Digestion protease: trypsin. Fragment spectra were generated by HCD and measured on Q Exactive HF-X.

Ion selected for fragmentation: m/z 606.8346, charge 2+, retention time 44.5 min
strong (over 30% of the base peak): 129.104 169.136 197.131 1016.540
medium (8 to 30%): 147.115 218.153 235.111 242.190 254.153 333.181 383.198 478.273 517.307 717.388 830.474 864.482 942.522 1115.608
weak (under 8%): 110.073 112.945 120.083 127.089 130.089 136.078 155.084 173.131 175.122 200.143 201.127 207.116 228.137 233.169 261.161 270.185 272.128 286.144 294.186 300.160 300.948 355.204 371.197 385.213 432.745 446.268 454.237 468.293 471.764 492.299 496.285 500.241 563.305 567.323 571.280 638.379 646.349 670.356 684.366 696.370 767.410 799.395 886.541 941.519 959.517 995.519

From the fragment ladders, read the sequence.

Precursor neutral mass is 1211.655 Da (m/z 606.8346, charge state 2+).

Series: y; read from: C-terminus; start: water plus a proton (19.018):
y1 147.115: +128.097 = K
y2 218.153: +71.038 = A
y3 333.181: +115.028 = D
y4 446.268: +113.087 = L/I
y5 517.307: +71.039 = A
y6 646.349: +129.042 = E
y7 717.388: +71.039 = A
y8 830.474: +113.086 = L/I
y9 959.517: +129.043 = E
y10 1016.540: +57.023 = G
y11 1115.608: +99.068 = V
Mass difference, last y ion to MH+: 97.05 = P

b-ion series, N-terminus onward, starting at 1.007 (a proton):
b2 197.131: +196.124 = a mass that would fit P + V
b3 254.153: +57.022 = G
b4 383.198: +129.045 = E
b5 496.285: +113.087 = L/I
b6 567.323: +71.038 = A
b7 696.370: +129.047 = E
b8 767.410: +71.040 = A
b10 995.519: +228.109 = a mass that would fit D + L/I, or E + V, or M + P
From the last b ion up to MH+ less water: 199.13 = a mass that would fit A + K

PVGELAEAIDAK, calculated mass 1211.640 Da, is the peptide that was matched. Caveat: nothing in these steps tells L from I.

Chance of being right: 99%
Identified fragments:
129.104: y1-H2O
130.089: y1-NH3
147.115: y1
169.136: a2
197.131: b2
200.143: y2-H2O
201.127: y2-NH3
218.153: y2
254.153: b3
272.128: internal AEA
286.144: internal VGE
300.160: internal GEL
333.181: y3
355.204: a4
371.197: internal GELA
383.198: b4
385.213: internal LAEA
446.268: y4
478.273: b5-H2O
496.285: b5
517.307: y5
567.323: b6
646.349: y6
696.370: b7
717.388: y7
767.410: b8
830.474: y8
959.517: y9
995.519: b10
1016.540: y10
1115.608: y11